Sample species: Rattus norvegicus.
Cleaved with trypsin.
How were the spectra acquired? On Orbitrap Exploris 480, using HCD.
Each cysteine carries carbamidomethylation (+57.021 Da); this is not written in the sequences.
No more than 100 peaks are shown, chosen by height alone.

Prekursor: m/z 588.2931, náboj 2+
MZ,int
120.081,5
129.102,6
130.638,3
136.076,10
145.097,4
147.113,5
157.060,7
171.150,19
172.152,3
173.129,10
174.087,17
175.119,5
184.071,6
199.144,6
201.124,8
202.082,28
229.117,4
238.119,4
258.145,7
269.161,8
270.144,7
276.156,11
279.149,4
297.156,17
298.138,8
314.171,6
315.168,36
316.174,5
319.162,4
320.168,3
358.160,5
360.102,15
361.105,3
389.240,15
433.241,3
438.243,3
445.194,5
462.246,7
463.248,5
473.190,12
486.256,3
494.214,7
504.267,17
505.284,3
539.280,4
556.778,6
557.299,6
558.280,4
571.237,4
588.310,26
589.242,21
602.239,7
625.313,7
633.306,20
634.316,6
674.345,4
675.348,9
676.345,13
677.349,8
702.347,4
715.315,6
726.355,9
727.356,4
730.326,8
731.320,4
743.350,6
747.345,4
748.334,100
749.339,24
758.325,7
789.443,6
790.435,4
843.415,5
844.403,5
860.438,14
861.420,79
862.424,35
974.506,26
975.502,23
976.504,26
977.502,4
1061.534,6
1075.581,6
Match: NSLLN[+0.9840]EDLEK
Confidence: 99%
PTMs: deamidation on N5
Calculated monoisotopic mass: 1174.5717 Da
Mass error: -0.1 ppm
Bonds covered: 9 of 9
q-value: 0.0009
Protein match: Protein kinase C and casein kinase substrate in neurons protein 1 (Pacsin1, Q9Z0W5)
Location: 100-109
Taxon: Rattus norvegicus
Precursor neutral mass: 1174.572 Da
Stretches of unproven order: none
Ion assignments:
147.11	y_1
276.16	y_2
389.24	y_3
504.27	y_4
633.31	y_5
748.33	y_6
861.42	y_7
974.51	y_8
1061.53	y_9
202.08	b_2
315.17	b_3
129.10	y_1-H2O
258.15	y_2-H2O
486.26	y_4-H2O
730.33	y_6-H2O
843.42	y_7-H2O
184.07	b_2-H2O
297.16	b_3-H2O
298.14	b_3-NH3
174.09	a_2
173.13	int(SL-CO)
201.12	int(SL)
229.12	int(LN[+0.9840])
358.16	int(LN[+0.9840]E)
360.10	int(N[+0.9840]ED)
473.19	int(LN[+0.9840]ED)
316.17	b_3 M+1
361.11	int(N[+0.9840]ED) M+1
749.34	y_6 M+1
862.42	y_7 M+1
975.50	y_8 M+1
976.50	y_8 M+2
977.50	y_8 M+3